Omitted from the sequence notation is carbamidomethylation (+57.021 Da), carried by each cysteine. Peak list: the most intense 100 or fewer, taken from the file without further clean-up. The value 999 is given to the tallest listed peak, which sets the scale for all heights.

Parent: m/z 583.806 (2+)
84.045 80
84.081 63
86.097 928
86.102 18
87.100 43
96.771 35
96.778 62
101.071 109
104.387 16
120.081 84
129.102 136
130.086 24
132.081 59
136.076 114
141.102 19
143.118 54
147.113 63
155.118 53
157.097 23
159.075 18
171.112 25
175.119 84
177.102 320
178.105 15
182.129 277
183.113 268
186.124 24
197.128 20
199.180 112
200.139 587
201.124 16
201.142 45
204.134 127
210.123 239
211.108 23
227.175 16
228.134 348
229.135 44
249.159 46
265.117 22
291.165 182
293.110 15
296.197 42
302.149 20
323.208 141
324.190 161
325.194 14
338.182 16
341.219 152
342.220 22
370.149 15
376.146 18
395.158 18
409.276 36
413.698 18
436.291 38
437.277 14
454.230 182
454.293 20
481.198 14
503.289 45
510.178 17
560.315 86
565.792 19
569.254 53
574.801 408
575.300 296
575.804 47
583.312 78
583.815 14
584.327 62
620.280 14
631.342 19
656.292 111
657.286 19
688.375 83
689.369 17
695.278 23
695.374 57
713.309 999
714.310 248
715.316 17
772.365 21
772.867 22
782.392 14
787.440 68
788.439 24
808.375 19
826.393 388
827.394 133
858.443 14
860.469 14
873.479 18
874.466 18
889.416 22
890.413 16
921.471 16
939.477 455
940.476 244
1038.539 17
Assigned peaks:
84.045	imm(Q-NH3)
84.081	imm(K-NH3)
86.097	imm(L/I)
87.100	imm(L/I) isotope
101.071	a1
129.102	y1-H2O
130.086	y1-NH3
136.076	imm(Y)
143.118	int. IG-CO
147.113	y1
171.112	int. IG
186.124	y2-H2O
199.180	int. LI-CO
200.139	a2
201.142	a2 isotope
204.134	y2
210.123	b2-H2O
211.108	b2-NH3
227.175	int. LI
228.134	b2
291.165	y3
323.208	b3-H2O
324.190	b3-NH3
325.194	b3-NH3 isotope
341.219	b3
342.220	b3 isotope
413.698	y8++
436.291	b4-H2O
437.277	b4-NH3
454.230	y4
569.254	y5
574.801	precursor-H2O++
575.300	precursor-H2O++ isotope
575.804	precursor-H2O++ 2nd isotope
656.292	y6
695.374	b7-H2O
713.309	y7
714.310	y7 isotope
715.316	y7 2nd isotope
808.375	y8-H2O
826.393	y8
827.394	y8 isotope
858.443	b8-H2O
921.471	y9-H2O
939.477	y9
940.476	y9 isotope
1038.539	y10
Proposed peptide: QVLIGSDYSGK (very strong, 99%)
Modifications: none
Formula: C51H83N13O18
Calculated monoisotopic mass: 1165.5979 Da
Cleavages seen: 10 of 10
Observed mass: 1165.597 Da
Order not fixed by the main ion series: none

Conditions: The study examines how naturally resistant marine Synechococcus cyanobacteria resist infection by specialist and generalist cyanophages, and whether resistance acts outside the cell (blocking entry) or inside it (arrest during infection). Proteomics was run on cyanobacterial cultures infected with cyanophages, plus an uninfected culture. Conditions of this sample: organism: Synechococcus; treatment: cyanophage infection. Proteolysis: trypsin. The spectra come from Q Exactive, and fragmentation was by HCD.